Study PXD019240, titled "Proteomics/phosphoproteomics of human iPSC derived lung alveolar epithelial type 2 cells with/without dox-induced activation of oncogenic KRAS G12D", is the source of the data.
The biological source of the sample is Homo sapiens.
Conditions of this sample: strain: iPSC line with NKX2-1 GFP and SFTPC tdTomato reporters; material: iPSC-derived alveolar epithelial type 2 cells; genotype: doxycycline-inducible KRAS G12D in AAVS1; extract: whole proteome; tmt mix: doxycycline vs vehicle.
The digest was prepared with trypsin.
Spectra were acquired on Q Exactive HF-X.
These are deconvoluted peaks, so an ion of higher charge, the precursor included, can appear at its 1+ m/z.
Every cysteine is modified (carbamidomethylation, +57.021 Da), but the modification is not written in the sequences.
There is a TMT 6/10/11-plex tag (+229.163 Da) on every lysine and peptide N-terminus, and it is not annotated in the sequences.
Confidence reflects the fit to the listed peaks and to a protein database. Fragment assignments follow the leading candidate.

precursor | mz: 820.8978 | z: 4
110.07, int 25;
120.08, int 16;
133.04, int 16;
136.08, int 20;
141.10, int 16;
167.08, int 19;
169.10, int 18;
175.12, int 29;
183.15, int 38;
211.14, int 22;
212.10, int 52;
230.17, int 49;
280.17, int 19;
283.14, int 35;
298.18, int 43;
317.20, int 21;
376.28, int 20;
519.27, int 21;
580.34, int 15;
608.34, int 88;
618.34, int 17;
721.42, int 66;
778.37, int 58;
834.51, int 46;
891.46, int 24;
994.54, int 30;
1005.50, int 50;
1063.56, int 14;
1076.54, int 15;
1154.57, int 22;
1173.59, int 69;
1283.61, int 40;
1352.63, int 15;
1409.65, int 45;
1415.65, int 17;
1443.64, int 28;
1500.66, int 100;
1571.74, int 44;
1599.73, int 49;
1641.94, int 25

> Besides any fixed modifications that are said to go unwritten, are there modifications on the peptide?
No, none.

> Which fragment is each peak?
1500.66 -> b11; 608.34 -> b4; 1173.59 -> y10; 721.42 -> b5; 778.37 -> y6; 212.10 -> internal-PN; 1005.50 -> y8; 230.17 -> whole tag; 1599.73 -> b12; 834.51 -> b6; 1571.74 -> a12; 298.18 -> internal-PIS; 1283.61 -> b9; 183.15 -> internal-PI-28; 283.14 -> internal-NPA; 994.54 -> b7; 175.12 -> y1; 1443.64 -> b10; 110.07 -> Imm-H; 891.46 -> y7; 1154.57 -> b8; 211.14 -> internal-PI; 317.20 -> b1; 519.27 -> y4; 280.17 -> internal-PIS-18; 169.10 -> internal-PA; 1415.65 -> a10; 618.34 -> y5; 133.04 -> Imm-C(cam); 141.10 -> internal-PA-28; 580.34 -> a4; 1076.54 -> y9

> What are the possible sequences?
{"SPGHILCCECGVPISPNPANICVACLR": "confident"}

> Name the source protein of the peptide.
60S ribosomal export protein NMD3 (NMD3, Q96D46), residues 11 to 37.

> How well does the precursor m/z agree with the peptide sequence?
The expected m/z is 820.8984, making the error -0.8 ppm.

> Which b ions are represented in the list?
b1, b4, b5, b6, b7, b8, b9, b10, b11 and b12.

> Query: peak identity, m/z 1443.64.
What appears at m/z 1443.64 is b10, namely the first 10 residues (SPGHILCCEC), charge 1+.